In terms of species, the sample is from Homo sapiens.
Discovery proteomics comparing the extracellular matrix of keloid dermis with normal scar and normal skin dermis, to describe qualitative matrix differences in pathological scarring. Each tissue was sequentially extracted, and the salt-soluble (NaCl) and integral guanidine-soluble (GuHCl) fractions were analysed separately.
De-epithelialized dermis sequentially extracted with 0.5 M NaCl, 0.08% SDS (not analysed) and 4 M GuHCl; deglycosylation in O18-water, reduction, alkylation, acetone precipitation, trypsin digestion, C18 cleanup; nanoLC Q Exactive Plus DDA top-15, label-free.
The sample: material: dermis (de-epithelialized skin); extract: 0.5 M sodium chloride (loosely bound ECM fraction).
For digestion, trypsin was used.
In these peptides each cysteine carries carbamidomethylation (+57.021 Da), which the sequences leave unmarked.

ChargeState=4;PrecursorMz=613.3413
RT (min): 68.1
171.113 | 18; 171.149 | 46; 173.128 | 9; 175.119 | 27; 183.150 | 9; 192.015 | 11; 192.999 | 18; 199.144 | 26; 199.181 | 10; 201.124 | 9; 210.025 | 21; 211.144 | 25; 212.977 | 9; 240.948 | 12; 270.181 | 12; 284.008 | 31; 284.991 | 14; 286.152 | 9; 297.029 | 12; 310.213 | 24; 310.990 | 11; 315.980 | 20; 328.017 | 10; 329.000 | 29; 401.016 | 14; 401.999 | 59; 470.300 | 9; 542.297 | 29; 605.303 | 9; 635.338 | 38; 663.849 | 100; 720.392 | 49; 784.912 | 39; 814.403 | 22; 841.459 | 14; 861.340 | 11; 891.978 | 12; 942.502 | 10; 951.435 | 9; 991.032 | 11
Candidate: VVAVTPTTLELGWLRPQAEVDR - 99%
Chemical formula: C110H180N30O33 | Calculated mass: 2449.3329 Da | Precursor mass error: +1.3 ppm | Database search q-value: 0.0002 | Neutral mass: 2449.336 Da | Stretches of unproven order: V4-T5, L14-R15, P16-D21
Peaks accounted for: y(1) (175.119), y(7) (814.403), y(9)(2+) (542.297), y(10)(2+) (635.338), y(11)(2+) (663.849), y(12)(2+) (720.392), y(13)(2+) (784.912), y(14)(2+) (841.459), y(15)(2+) (891.978), y(16)(2+) (942.502), y(17)(2+) (991.032), b(2) (199.144), b(3) (270.181), b(5) (470.300), a(2) (171.149), internal VA (171.113), internal VT-CO (173.128), internal VT (201.124)